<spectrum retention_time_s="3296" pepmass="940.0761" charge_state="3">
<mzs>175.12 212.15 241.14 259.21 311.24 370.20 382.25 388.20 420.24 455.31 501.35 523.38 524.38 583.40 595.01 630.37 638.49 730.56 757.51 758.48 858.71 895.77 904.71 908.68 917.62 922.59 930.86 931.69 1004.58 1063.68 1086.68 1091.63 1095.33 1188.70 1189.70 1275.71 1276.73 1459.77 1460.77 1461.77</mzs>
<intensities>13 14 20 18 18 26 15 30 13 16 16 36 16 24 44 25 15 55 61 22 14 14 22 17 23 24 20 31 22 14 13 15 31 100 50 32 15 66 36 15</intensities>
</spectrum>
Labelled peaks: 175.12 = y1; 757.51 = y6; 917.62 = y7; 1004.58 = y8; 1091.63 = y9; 1188.70 = y10; 595.01 = y10^2+; 1275.71 = y11; 638.49 = y11^2+; 1459.77 = y13; 730.56 = y13^2+; 904.71 = y16^2+; 1095.33 = y20^2+; 259.21 = b2; 388.20 = b3; 501.35 = b4; 630.37 = b5; 241.14 = b2-18; 370.20 = b3-18; 922.59 = b8-18; 758.48 = y6 13C; 1189.70 = y10 13C; 1276.73 = y11 13C; 1460.77 = y13 13C
Matches: {"EEEIEPNVASNM[Oxidation]PSSPSSC[Carbamidomethyl]PENELR": 0.99}
Precursor error: -0.2 ppm; Explained intensity: 73%; Bonds covered: 13 of 24; Protein match: Phosphatidyl serine synthase (TGME49_261480, S8F7P5); Position in protein: 589-613; Taxon: Toxoplasma gondii; Observed mass: 2817.206 Da; Residues the ladder does not order: P6-A9, S10-M12, P13-S14, P20-L24

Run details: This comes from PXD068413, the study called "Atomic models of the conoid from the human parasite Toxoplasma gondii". The biological material was derived from Toxoplasma gondii. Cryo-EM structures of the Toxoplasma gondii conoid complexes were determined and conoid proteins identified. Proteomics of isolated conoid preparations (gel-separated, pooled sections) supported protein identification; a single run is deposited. Isolated conoid preparation run on 12% Bis-Tris SDS-PAGE, lanes cut into three sections and pooled, in-gel trypsin digestion; 2 h gradient on C18 CSH nanocolumn, Orbitrap Eclipse OT-IT-HCD. The protease used was trypsin. The instrument was Orbitrap Eclipse. Fragment tolerance: 0.5 m/z.